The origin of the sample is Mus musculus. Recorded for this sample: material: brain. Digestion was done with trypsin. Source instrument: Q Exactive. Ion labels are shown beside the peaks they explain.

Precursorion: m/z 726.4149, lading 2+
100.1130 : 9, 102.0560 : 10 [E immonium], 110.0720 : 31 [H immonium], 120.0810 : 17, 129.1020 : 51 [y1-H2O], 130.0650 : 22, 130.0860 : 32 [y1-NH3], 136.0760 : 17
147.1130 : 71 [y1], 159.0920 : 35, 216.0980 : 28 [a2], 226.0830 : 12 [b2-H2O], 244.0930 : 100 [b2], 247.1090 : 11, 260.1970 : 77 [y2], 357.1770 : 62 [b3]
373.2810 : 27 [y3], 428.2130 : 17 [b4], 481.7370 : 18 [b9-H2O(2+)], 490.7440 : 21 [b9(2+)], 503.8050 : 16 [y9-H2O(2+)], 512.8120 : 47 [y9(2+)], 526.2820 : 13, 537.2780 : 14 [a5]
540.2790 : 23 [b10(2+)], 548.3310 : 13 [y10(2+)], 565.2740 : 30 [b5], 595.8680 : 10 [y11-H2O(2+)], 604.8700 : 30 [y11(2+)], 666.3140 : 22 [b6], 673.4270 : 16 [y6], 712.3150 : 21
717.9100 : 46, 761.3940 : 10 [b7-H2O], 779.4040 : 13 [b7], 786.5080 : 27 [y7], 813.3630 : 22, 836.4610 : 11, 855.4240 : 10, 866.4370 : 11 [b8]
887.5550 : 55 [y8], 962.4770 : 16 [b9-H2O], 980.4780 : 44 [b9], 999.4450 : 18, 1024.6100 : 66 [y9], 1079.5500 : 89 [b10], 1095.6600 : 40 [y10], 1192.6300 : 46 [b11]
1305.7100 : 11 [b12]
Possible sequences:
- NELAHTLSNVILK	99%
Modified residues: none; Calculated monoisotopic mass: 1450.8144 Da; Explained intensity: 83%; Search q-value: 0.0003; Source protein: A-kinase anchor protein SPHKAP (Sphkap, Q6NSW3); Protein positions: 665-677; Species: Mus musculus; Measured neutral mass: 1450.815 Da; Residues whose order the peaks leave open: N1-E2